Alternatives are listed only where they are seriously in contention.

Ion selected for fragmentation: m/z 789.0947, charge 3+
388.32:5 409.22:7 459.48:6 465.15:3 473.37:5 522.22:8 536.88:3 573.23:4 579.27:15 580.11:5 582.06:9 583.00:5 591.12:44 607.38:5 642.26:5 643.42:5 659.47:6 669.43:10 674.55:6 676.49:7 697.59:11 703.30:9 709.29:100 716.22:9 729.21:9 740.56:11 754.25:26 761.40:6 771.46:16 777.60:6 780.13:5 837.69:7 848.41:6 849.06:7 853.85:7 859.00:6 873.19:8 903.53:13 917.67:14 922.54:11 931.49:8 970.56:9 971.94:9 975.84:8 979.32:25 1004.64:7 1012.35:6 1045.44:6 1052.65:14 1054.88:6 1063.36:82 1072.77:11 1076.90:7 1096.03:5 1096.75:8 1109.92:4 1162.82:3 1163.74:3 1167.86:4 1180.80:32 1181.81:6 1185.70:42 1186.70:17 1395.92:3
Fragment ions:
409.22 y3
522.22 y4
536.88 b9++
579.27 b5
580.11 b5 isotope
582.06 y10-H2O++
591.12 y10++
669.43 y5
709.29 y18+++
740.56 y6
837.69 y14++
849.06 b15++
922.54 b16++
970.56 y8
979.32 b17++
1052.65 b18++
1063.36 y18++
1072.77 b9
1180.80 y10
1181.81 y10 isotope
1185.70 b10
1186.70 b10 isotope
1395.92 b12
First choice: [+26.0157]-DVPQIIWHGLPLTEAFLFSR (85%)
PTMs: an acetaldehyde adduct on the N-terminus; Matched intensity: 62%; Backbone bonds with an ion: 11 of 19; From protein: Pyruvate dehydrogenase E1 component subunit alpha (pdhA, P60089); Protein positions: 106-125; Neutral mass: 2364.262 Da; Order not shown by the fragments: D1-V2, P3-I5, W7-G9, P11-L12, T13-E14, S19-R20

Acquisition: The sample material stems from Staphylococcus aureus subsp. aureus str. Newman. Sample details: strain: Newman; material: cells; medium: chemically defined medium without methionine; treatment: methionine addition after methionine deprivation; dose: 10 mM methionine. Proteins were digested with trypsin. Fragments were measured at unit resolution, so match them within 0.5 m/z.